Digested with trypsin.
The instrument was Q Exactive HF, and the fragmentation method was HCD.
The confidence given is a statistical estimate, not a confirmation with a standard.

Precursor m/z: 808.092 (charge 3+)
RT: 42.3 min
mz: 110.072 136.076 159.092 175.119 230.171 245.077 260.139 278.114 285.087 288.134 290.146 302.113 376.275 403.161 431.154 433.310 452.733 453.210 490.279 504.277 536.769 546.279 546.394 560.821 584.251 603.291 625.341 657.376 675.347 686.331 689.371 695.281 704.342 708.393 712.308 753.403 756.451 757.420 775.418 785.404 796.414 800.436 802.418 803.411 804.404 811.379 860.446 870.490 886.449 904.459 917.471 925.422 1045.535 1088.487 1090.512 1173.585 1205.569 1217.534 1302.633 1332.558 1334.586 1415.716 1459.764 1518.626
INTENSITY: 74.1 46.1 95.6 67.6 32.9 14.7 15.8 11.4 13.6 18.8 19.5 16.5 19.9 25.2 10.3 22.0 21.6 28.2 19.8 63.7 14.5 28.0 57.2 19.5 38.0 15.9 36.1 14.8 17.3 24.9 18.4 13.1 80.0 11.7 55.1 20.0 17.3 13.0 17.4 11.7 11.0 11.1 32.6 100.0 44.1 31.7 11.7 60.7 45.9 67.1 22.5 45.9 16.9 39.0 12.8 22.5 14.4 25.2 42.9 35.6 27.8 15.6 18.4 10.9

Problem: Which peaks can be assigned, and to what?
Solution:
175.119 y1
675.347 y6
917.471 y8
1045.535 y9
1173.585 y10
1302.633 y11
1415.716 y12
657.376 b4
756.451 b5
870.490 b6
504.277 b7++
560.821 b8++
625.341 b9++
689.371 b10++
753.403 b11++
802.418 parent-NH3+++
110.072 Imm-H
230.171 whole tag

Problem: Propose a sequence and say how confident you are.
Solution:
1) (+229.16)-QVAEVNHLEQQLEEANSVR (confidence 0.99)
Another precursor seems to contribute: (+229.16)-NSDGTVTWDEYNVQMYDR (3+), giving y2 290.146, y3 453.210, y4 584.251, b4 603.291, b5 704.342, y5 712.308, b6 803.411, y6 811.379, b7 904.459, y7 925.422, y8 1088.487, b9 1205.569, y9 1217.534, y10 1332.558, y11 1518.626